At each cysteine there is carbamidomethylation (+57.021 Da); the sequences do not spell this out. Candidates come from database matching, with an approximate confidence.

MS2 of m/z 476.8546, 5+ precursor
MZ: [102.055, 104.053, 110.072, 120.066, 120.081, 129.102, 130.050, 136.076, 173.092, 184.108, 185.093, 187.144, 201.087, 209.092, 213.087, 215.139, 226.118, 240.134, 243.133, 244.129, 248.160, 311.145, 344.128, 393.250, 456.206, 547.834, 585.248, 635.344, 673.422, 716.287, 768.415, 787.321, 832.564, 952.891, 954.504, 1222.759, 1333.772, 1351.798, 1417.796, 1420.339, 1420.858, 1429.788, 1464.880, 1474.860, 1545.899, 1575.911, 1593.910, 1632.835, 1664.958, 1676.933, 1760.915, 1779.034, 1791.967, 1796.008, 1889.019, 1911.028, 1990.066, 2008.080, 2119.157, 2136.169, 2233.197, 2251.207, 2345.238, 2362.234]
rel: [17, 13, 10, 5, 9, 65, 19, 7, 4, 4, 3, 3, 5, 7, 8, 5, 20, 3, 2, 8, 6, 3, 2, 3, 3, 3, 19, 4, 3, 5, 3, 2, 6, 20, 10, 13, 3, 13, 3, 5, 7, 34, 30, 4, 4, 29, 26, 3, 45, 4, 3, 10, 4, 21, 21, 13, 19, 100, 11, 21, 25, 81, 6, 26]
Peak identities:
* 120.066 = y1 +T
* 248.160 = y2 +K
* 832.564 = y7
* 547.834 = y9^2 +FD
* 1222.759 = y10 +K
* 1351.798 = y11 +E
* 1464.880 = y12 +I
* 1593.910 = y13 +E
* 1664.958 = y14 +A
* 1796.008 = y15 +M
* 1911.028 = y16 +D
* 2008.080 = y17 +P
* 2136.169 = y18 +K
* 2251.207 = y19 +D
* 130.050 = b1 +[+42.0106]-S
* 585.248 = b5
* 716.287 = b6 +M
* 1575.911 = y13-H2O
* 1990.066 = y17-H2O
* 2119.157 = y18-NH3
* 2233.197 = y19-H2O
* 102.055 = a1
* 173.092 = internal-AE-CO
* 185.093 = internal-PD-CO
* 201.087 = internal-AE
* 213.087 = internal-PD
* 215.139 = internal-EI-CO
* 243.133 = internal-EI
* 244.129 = internal-DK
* 344.128 = internal-PDM
* 104.053 = immonium M
* 120.081 = immonium F
ID: [+42.0106]-SDKPDMAEIEKFDKSKLKKT
Est. probability: 0.99
Mods: acetylation on the N-terminus | Chemical formula: C104H174N26O35S | Theoretical neutral mass: 2379.2356 Da | Share of listed intensity explained: 66% | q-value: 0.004 | Protein's organism: Homo sapiens | Neutral mass: 2379.237 Da | Order not shown by the fragments: F12-D13, K14-K18

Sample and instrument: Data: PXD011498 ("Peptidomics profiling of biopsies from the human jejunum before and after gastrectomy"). Sample origin: Homo sapiens. Peptides analyzed as is, no protease digest. Mass spectrometer used: Q Exactive.